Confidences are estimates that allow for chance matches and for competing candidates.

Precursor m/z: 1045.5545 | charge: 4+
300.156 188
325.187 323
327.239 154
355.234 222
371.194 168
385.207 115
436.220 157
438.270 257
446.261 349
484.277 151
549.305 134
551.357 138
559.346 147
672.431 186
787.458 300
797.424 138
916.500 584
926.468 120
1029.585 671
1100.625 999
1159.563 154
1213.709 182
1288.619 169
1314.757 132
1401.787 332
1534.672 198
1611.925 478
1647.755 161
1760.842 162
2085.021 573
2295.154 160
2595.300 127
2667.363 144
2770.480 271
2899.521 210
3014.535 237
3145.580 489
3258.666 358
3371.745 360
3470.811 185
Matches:
  LCIARAIAVEPQVLLM[Oxidation]DEPCSALDPISTLAIEDLIGELK	0.90
Calculated monoisotopic mass: 4178.1928 Da; Error: -0.9 ppm; Intensity explained: 52%
Annotation: 300.156 is int AVE, 325.187 is int PQV, 355.234 is int AIAV, 438.270 is int PQVL, 446.261 is y4+, 551.357 is int PQVLL, 559.346 is y5+, 672.431 is y6+, 787.458 is y7+, 916.500 is y8+, 1029.585 is y9+, 1100.625 is y10+, 1213.709 is y11+, 1314.757 is y12+, 1401.787 is y13+, 1611.925 is y15+

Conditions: The sample derives from Streptomyces rimosus subsp. rimosus. Experimental condition: material: cells. Cleavage enzyme: trypsin. Instrument of acquisition: Q Exactive HF. Multiply charged fragments may be listed at their singly charged m/z, since the data were charge-deconvoluted.